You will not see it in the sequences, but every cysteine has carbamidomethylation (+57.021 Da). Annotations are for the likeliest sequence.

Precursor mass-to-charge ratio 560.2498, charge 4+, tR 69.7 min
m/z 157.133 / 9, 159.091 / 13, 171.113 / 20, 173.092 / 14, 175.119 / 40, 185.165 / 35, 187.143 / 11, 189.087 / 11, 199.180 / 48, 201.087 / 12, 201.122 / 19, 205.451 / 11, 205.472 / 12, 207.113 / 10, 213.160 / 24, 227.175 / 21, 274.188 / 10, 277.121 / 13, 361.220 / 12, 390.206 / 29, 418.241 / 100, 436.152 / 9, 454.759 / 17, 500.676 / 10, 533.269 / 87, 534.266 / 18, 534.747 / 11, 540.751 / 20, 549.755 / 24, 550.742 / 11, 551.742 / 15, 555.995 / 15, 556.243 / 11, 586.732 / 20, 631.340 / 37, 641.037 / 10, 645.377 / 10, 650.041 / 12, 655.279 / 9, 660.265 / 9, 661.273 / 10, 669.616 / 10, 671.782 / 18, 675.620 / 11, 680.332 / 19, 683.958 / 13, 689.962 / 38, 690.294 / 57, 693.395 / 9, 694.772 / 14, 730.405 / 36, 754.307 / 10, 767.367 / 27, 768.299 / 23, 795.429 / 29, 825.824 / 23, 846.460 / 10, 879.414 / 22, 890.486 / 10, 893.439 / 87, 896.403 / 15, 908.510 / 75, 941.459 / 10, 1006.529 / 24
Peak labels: y1 +R (175.12), y2 +V (274.19), y3 +S (361.22), y4 +G (418.24), y5 +D (533.27), y6 +F (680.33), y7 +S (767.37), y8 +E (896.40), y18(3+) (689.96), b2 +GL (171.11), b12(2+) (671.78), precursor-NH3(4+) (556.00), precursor-NH3(4+) iso1 (556.24), y18(3+) iso1 (690.29)
Rank 1: GLSEDTTEETLKESFDGSVR with a calcium ion in place of two protons (+37.947 Da); the site is not settled [weak]
Neutral mass: 2236.970 Da

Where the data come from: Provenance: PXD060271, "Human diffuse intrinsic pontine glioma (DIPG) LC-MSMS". Taxon: Homo sapiens. Proteins were subjected to digestion with trypsin. Fragmentation: HCD; instrument: Q Exactive HF.